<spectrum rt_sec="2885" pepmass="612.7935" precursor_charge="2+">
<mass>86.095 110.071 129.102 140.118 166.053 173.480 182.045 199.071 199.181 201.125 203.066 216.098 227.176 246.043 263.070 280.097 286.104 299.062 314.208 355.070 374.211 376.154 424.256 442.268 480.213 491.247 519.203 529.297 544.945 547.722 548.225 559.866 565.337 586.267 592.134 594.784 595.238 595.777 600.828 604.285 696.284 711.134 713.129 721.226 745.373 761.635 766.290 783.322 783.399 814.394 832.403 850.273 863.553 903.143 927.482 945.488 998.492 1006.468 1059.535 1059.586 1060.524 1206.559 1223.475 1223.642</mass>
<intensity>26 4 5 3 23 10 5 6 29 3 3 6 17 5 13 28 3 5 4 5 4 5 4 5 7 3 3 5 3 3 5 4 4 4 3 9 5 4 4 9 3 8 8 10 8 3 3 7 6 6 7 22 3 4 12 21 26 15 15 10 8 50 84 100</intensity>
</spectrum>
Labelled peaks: {"199.181": "a2", "280.097": "y2", "86.095": "Imm-L/I", "166.053": "y1", "945.488": "b9", "227.176": "b2", "1059.535": "b10", "263.070": "y2-NH3", "927.482": "b9-H2O", "604.285": "parent-NH3^2", "745.373": "b7", "480.213": "y4", "783.322": "y7", "832.403": "b8", "814.394": "b8-H2O", "216.098": "y2-CH4SO", "442.268": "b4", "595.238": "y5", "529.297": "b5", "376.154": "y3-NH3", "424.256": "b4-H2O", "314.208": "b3", "766.290": "y7-NH3", "696.284": "y6"}
Peptide matches: {"ILSQSTDSLNM(+15.99)": "99%"}
Molecular formula: C49H85N13O21S
Cleavages seen: 9 of 10
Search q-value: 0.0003
Taxon: Homo sapiens
Order taken from the database: none

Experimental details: Species: Homo sapiens. Sample conditions: run type: fraction series; strain: SK-N-MC expressing HLA-A*02:01; material: cells; health: Ewing sarcoma; treatment: untreated; extract: HLA class I peptides (bb7.2 immunoprecipitation); fraction: 7. Prep note: protease digestion skipped. Source instrument: Orbitrap Fusion.